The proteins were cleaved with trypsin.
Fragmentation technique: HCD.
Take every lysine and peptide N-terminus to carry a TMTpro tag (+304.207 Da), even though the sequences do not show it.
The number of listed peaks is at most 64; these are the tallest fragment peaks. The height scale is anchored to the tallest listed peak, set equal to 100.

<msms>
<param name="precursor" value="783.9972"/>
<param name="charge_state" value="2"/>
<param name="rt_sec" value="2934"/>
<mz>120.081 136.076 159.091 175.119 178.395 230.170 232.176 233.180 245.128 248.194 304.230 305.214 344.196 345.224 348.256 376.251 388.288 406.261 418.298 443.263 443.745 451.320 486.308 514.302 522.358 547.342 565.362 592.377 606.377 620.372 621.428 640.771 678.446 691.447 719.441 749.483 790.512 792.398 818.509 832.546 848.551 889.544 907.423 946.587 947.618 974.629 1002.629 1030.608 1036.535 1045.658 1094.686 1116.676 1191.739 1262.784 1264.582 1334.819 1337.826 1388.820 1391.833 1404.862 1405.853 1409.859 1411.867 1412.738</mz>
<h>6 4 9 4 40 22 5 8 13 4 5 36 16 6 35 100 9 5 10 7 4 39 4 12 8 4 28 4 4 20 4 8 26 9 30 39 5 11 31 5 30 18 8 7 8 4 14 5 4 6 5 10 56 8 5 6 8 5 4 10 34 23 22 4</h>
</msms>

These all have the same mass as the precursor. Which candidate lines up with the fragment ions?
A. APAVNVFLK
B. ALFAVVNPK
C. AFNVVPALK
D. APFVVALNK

It's D: APFVVALNK.

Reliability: 99%
Annotated peaks: 120.081 = immonium F | 245.128 = int. PF | 305.214 = cleaved tag | 344.196 = int. PFV | 348.256 = a(1)+ | 376.251 = b(1)+ | 443.263 = int. PFVV | 451.320 = y(1)+ | 514.302 = int. PFVVA | 565.362 = y(2)+ | 592.377 = a(3)+ | 620.372 = b(3)+ | 678.446 = y(3)+ | 691.447 = a(4)+ | 719.441 = b(4)+ | 749.483 = y(4)+ | 790.512 = a(5)+ | 818.509 = b(5)+ | 848.551 = y(5)+ | 889.544 = b(6)+ | 947.618 = y(6)+ | 974.629 = a(7)+ | 1002.629 = b(7)+ | 1094.686 = y(7)+ | 1116.676 = b(8)+ | 1191.739 = y(8)+